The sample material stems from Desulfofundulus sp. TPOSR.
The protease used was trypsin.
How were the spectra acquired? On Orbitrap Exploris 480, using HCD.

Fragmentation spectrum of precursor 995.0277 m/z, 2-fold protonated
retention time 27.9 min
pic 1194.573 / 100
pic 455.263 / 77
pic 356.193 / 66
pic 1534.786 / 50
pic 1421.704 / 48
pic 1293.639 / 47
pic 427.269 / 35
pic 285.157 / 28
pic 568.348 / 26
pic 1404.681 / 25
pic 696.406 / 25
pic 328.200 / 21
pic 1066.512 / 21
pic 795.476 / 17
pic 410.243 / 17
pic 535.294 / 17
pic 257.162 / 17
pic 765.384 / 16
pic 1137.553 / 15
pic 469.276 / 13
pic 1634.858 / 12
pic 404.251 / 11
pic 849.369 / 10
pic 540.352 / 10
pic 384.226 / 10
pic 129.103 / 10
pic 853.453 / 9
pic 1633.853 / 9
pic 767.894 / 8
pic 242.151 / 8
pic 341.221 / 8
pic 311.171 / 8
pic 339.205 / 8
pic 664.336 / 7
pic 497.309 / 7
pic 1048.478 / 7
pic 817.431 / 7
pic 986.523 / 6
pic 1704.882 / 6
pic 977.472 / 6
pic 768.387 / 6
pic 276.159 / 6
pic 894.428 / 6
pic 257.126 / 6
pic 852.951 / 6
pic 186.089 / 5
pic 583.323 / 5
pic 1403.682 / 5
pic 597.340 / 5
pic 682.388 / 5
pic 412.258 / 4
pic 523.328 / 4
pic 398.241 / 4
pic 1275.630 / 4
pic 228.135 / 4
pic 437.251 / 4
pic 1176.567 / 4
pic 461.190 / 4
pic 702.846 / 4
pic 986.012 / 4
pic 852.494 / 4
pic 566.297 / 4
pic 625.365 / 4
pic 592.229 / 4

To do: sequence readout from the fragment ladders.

The precursor ion at m/z 995.0277 carries charge 2+, so its neutral mass is 1988.041 Da.

The y-ion series, read from the C-terminus, with a start of 19.018 (water plus a proton):
y2 276.159: +257.141 = possibly E + K, or R + T (order not shown)
y3 404.251: +128.092 = K
y4 535.294: +131.043 = M
y5 664.336: +129.042 = E
y6 765.384: +101.048 = T
y7 894.428: +129.044 = E
y9 1066.512: +172.084 = possibly A + T (order not shown)
y10 1137.553: +71.041 = A
y11 1194.573: +57.020 = G
y12 1293.639: +99.066 = V
y13 1421.704: +128.065 = Q
y14 1534.786: +113.082 = L/I
y15 1633.853: +99.067 = V
y16 1704.882: +71.029 = A
Between the last y ion and the whole peptide (MH+): 284.17 = possibly Q + R (order not shown)

Beginning at a proton (1.007), read the b ions from the N-terminus:
b(n) 186.089: +185.082 = possibly A + N, or G + Q (order not shown)
b(n) 285.157: +99.068 = V
b(n) 356.193: +71.036 = A
b(n) 455.263: +99.070 = V
b(n) 568.348: +113.085 = L/I
b(n) 696.406: +128.058 = Q
b(n) 795.476: +99.070 = V
b(n) 852.494: +57.018 = G

That gives <gap 185.082>VAVLQVGA<gap 172.084>ETEMK<gap 257.141>; these steps do not settle the rest. Each L may be isoleucine.

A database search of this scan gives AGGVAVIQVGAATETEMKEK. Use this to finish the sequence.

AGG weighs 185.080, for the gap of 185.082.
AT weighs 172.085, for the gap of 172.084.
EK weighs 257.138, for the gap of 257.141.
The whole peptide comes to 1988.025 Da, against 1988.041 measured.

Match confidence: 99%
Explained peaks:
* 129.103 = y1-H2O
* 186.089 = b3
* 228.135 = int(QV)
* 242.151 = int(IQ)
* 257.162 = a4
* 276.159 = y2
* 285.157 = b4
* 328.200 = a5
* 341.221 = int(VIQ)
* 356.193 = b5
* 398.241 = int(IQVG)
* 404.251 = y3
* 412.258 = int(AVIQ)
* 427.269 = a6
* 437.251 = b6-H2O
* 455.263 = b6
* 461.190 = int(TETE)
* 535.294 = y4
* 540.352 = a7
* 568.348 = b7
* 664.336 = y5
* 696.406 = b8
* 702.846 = y13-NH3++
* 765.384 = y6
* 767.894 = y14++
* 795.476 = b9
* 817.431 = y15++
* 852.494 = b10
* 852.951 = y16++
* 853.453 = y16++ iso1
* 894.428 = y7
* 977.472 = y8-H2O
* 986.012 = precursor-H2O++
* 986.523 = precursor-H2O++ iso1
* 1066.512 = y9
* 1137.553 = y10
* 1176.567 = y11-H2O
* 1194.573 = y11
* 1275.630 = y12-H2O
* 1293.639 = y12
* 1403.682 = y13-H2O
* 1404.681 = y13-NH3
* 1421.704 = y13
* 1534.786 = y14
* 1633.853 = y15
* 1634.858 = y15 iso1
* 1704.882 = y16